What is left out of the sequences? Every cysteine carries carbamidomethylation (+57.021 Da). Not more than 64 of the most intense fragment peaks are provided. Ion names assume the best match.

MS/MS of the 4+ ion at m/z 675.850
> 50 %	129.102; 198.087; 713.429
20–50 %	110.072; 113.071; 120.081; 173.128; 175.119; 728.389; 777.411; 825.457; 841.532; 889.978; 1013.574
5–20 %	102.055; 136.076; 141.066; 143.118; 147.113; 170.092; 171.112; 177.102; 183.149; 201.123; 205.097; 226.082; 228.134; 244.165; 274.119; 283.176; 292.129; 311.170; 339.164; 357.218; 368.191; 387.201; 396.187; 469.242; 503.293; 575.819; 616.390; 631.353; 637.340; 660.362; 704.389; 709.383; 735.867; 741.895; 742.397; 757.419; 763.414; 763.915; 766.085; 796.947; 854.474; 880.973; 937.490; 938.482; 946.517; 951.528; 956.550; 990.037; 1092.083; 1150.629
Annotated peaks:
  175.12 y1
  503.29 y4
  713.43 y6
  357.22 y6(2+)
  841.53 y7
  956.55 y8
  1013.57 y9
  1150.63 y10
  575.82 y10(2+)
  704.39 y13(2+)
  796.95 y15(2+)
  825.46 y16(2+)
  889.98 y17(2+)
  946.52 y18(2+)
  631.35 y18(3+)
  990.04 y19(2+)
  660.36 y19(3+)
  709.38 y20(3+)
  1092.08 y21(2+)
  728.39 y21(3+)
  766.09 y22(3+)
  880.97 y17-H2O(2+)
  143.12 int GL-CO
  171.11 int GL
  173.13 int SL-CO
  177.10 int GF-CO
  201.12 int SL
  205.10 int GF
  228.13 int IN
  274.12 int GFS-H2O
  292.13 int GFS
  102.06 Imm-E
  110.07 Imm-H
  120.08 Imm-F
Putative IDs:
1) [Acetyl]-M[Oxidation]SAGLGFSLEGGKGSLHGDKPLTINR | secure
Molecular formula: C116H190N34O38S | Calculated monoisotopic mass: 2699.3701 Da | Protein's organism: Homo sapiens | Precursor neutral mass: 2699.371 Da

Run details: Species: Homo sapiens. Protease for the digest: trypsin. Dissociation method: HCD.